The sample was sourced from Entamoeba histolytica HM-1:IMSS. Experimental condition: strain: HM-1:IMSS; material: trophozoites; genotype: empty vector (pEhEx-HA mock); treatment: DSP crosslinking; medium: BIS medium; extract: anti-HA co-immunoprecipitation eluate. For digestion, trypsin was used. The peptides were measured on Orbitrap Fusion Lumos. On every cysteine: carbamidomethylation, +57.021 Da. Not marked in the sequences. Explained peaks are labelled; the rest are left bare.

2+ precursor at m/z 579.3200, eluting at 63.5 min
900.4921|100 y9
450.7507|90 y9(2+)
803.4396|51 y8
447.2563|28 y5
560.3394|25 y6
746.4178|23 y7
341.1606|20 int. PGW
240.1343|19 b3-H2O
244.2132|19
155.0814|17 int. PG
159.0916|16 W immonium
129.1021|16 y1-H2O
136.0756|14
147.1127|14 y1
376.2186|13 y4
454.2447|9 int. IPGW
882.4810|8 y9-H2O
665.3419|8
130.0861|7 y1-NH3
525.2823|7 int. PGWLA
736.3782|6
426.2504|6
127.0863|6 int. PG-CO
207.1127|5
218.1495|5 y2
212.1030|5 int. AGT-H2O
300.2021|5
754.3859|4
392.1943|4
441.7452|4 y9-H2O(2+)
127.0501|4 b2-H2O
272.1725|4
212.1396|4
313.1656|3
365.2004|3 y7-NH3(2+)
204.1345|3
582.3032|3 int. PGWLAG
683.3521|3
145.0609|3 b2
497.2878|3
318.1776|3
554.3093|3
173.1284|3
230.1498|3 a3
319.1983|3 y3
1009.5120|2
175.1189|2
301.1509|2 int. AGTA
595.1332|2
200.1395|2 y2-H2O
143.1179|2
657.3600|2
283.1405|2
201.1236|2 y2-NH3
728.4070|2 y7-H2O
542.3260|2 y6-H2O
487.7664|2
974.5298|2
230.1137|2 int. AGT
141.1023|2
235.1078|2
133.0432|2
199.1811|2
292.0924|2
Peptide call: GSIPGWLAGTAK
Confidence: almost certain, 99%
Also possible: none
Mass error: +1.2 ppm
Intensity explained: 80%
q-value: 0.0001
Protein match: START domain-containing protein (EHI_080260, C4M8Y1)
Protein positions: 188-199
Precursor neutral mass: 1156.625 Da